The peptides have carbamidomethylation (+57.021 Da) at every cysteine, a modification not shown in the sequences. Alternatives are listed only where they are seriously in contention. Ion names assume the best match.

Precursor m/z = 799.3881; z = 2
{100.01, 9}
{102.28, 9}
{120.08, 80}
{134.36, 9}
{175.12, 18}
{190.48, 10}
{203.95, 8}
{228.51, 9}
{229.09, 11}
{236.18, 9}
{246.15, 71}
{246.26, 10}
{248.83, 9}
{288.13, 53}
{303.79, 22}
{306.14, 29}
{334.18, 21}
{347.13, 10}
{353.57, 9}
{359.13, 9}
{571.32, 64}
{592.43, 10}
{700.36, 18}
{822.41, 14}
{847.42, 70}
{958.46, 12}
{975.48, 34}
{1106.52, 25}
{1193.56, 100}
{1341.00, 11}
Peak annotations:
y1 175.12
y2 246.15
y5 571.32
y6 700.36
y7 847.42
y8 975.48
y9 1106.52
y10 1193.56
b3 306.14
y8-NH3 958.46
b3-H2O 288.13
int(SFV) 334.18
F immonium 120.08
Best candidate: ASFVSMQFEPLDAR [0.99]
Modifications: none
Formula: C71H108N18O22S
Precursor mass error: +0.6 ppm
Share of listed intensity explained: 77%
Measured neutral mass: 1596.762 Da

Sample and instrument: This one is from Actinia fragacea. Experimental condition: extract: SDT buffer protein extract, trypsin digest. Protease: trypsin. The instrument used was Q Exactive HF.